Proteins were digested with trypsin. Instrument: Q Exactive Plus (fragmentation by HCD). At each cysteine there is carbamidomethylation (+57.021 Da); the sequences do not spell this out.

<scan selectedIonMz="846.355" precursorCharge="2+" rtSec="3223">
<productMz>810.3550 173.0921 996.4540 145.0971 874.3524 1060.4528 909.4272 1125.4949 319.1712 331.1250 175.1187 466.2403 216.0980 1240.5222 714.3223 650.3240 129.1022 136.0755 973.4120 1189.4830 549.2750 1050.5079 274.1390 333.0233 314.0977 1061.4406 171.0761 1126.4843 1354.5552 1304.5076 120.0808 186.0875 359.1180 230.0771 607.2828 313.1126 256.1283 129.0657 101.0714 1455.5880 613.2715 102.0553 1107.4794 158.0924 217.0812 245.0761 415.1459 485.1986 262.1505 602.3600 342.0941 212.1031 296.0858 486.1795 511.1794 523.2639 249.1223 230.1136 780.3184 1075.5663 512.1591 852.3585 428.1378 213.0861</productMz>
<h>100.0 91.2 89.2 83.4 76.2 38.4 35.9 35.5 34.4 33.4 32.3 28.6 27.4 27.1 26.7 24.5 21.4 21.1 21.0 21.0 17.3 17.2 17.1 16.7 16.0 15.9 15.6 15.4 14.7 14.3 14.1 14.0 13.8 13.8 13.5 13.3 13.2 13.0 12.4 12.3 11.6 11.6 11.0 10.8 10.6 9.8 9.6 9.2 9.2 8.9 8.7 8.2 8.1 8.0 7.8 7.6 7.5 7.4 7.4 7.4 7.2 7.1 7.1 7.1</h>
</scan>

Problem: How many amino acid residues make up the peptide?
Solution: Peptide length = 15 residues.

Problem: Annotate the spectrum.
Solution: 102.0553 immonium E; 120.0808 immonium F; 145.0971 a2; 158.0924 y1-17; 173.0921 b2; 175.1187 y1; 216.0980 int TN; 217.0812 int ES; 230.0771 int ND; 245.0761 int DE; 256.1283 b3-18; 262.1505 y2; 274.1390 b3; 313.1126 int TND-18; 319.1712 y3; 331.1250 int TND; 359.1180 int NDE; 466.2403 y4; 485.1986 b5-18; 486.1795 b5-17; 549.2750 y5-64; 613.2715 y5; 650.3240 y6-64; 714.3223 y6; 810.3550 y7-64; 874.3524 y7; 909.4272 y8-64; 973.4120 y8; 996.4540 y9-64; 1060.4528 y9; 1125.4949 y10-64; 1240.5222 y11-64

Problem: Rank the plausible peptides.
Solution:
* TATNDESVCTM[Oxidation]FGSR (0.99)

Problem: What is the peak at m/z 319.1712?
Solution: Peak at m/z 319.1712, assigned y3: the last 3 residues (GSR), charge 1+.

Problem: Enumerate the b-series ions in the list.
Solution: b2 and b3.

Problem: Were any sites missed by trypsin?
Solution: Zero.